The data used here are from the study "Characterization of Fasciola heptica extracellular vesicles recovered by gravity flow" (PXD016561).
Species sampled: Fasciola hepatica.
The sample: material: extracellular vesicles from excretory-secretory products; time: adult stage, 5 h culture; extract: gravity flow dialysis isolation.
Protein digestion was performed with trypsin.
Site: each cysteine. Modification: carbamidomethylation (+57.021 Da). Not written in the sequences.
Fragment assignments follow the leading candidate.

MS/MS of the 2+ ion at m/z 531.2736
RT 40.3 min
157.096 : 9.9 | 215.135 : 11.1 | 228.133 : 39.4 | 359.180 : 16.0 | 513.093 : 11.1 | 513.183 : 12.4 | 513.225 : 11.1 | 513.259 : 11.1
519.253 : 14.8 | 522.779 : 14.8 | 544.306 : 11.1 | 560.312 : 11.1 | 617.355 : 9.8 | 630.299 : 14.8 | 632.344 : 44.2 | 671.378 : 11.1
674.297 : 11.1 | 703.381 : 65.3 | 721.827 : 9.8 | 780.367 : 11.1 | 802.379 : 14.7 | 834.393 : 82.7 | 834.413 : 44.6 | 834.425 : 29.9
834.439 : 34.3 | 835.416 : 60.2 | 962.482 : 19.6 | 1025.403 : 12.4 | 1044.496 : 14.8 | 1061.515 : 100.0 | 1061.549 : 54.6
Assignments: b2 = 228.133, b3 = 359.180, y4 = 519.253, y5 = 632.344, y6 = 703.381, y7 = 834.413, y8 = 962.482, prec = 1061.549
Best candidate: VQMALEQSR
Chance of being right: 0.99
Theoretical neutral mass: 1060.5335 Da; Mass error: -0.8 ppm; Matched intensity: 36%; Bonds covered: 5 of 8; From protein: Epsin-2 (EPS-15-interacting protein 2) (Intersectin-EH-binding protein 2) (D915_004284, A0A4E0RDQ3); Protein positions: 99-107; Species: Fasciola hepatica; Observed mass: 1060.533 Da; Residues the ladder does not order: E6-R9